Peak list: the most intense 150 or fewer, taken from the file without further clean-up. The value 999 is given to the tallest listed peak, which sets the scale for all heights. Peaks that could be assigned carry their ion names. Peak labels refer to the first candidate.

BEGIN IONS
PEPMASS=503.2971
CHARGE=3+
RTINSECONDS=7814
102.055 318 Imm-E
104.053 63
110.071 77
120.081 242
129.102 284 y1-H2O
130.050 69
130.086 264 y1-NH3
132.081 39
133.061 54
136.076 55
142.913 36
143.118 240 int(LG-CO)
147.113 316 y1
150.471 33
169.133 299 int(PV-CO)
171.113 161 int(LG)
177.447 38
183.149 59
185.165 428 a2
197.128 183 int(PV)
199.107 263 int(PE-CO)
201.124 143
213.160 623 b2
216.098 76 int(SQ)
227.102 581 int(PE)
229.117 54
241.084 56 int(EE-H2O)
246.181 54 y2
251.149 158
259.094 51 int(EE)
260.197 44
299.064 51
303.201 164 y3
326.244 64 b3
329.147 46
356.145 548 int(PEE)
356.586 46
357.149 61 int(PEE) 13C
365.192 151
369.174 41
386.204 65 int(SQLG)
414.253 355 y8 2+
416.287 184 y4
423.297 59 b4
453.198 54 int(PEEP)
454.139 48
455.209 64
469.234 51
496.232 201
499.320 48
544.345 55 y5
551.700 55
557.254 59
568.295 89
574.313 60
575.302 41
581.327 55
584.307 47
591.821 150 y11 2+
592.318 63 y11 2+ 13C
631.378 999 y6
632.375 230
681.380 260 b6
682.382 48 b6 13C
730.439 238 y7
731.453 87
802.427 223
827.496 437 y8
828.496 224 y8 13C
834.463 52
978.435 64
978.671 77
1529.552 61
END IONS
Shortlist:
1. VLLPEEPVSQLGVK (0.99)
Monoisotopic mass: 1506.8657 Da; Share of listed intensity explained: 73%; Bonds covered: 11 of 13; Precursor neutral mass: 1506.869 Da

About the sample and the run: The sample is from Homo sapiens. Sample details: method: Q Exactive, LC-MS/MS. The peptide ions were fragmented by HCD.